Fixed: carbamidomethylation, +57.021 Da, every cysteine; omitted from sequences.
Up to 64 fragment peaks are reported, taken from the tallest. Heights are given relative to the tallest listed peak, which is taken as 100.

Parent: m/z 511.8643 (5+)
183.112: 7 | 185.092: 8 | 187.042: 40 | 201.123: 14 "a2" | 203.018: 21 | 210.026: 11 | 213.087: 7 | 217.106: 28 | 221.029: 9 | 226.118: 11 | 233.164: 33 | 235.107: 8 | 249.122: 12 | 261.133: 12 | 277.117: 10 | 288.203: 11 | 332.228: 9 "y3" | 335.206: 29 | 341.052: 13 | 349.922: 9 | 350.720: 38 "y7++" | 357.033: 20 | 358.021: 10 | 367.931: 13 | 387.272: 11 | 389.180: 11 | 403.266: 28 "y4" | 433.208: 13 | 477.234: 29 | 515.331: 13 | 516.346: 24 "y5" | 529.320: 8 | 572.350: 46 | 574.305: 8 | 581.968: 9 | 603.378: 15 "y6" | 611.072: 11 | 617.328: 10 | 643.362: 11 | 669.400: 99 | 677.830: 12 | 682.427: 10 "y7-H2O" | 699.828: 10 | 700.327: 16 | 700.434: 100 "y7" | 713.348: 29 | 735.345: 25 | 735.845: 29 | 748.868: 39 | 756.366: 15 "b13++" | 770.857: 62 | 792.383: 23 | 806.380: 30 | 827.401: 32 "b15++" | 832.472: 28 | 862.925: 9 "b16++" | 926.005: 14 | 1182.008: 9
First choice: IDFSQLHQAREDAAAAMPSIAGKK
Est. probability: 90%
Competing matches: n/a
Mods: none; Chemical formula: C110H179N33O35S; Precursor error: -4.3 ppm; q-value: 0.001; Source protein: chitinase (chiC, Q9I1H5); Taxon: Pseudomonas aeruginosa; Order not shown by the fragments: I1-A13, G22-K24

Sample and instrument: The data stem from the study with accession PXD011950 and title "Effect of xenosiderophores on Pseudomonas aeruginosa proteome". The sample was sourced from Pseudomonas aeruginosa PAO1. Sample details: strain: PAO1; material: cell lysate; medium: iron-starvation medium. Protein digestion was performed with trypsin. The instrument in this experiment was Q Exactive.